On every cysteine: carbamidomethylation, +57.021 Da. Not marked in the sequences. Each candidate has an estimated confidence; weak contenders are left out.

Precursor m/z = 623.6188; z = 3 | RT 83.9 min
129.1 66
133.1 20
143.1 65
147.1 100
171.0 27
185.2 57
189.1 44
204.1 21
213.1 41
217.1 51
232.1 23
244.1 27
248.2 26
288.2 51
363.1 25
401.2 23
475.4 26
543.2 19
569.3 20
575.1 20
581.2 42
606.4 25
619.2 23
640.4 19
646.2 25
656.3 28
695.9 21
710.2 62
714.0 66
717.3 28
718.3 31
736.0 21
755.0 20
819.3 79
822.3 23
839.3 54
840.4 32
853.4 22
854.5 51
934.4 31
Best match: SEALSSVLDQEEAM(ox)DTK, probability 0.99
Mods: oxidation on M14 | Calculated monoisotopic mass: 1867.8357 Da | Explained intensity: 45% | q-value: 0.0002 | Observed mass: 1867.835 Da | Residues whose order the peaks leave open: S1-E2, S5-Q10, A13-M14
Assignments: y1 147.1; y1-18 129.1; y6 710.2; y7 839.3; b3 288.2; b2 217.1; a2 189.1; y5 581.2; y7+i 840.4; b7-18 656.3; y8-18^2 475.4; y2 248.2; y3 363.1; y7-17 822.3; b4 401.2

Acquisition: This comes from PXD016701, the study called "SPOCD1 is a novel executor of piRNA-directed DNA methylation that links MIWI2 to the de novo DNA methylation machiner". This sample is of Mus musculus origin. Sample conditions: material: foetal testis; time: embryonic day 16.5; genotype: Spocd1 HA-tagged (Spocd1HA/+); treatment: benzonase; extract: anti-HA immunoprecipitation. The peptides result from digestion with trypsin. Tandem mass spectra were obtained on Orbitrap Fusion Lumos by means of HCD fragmentation. Low-resolution MS/MS; allow 0.5 m/z on fragment masses.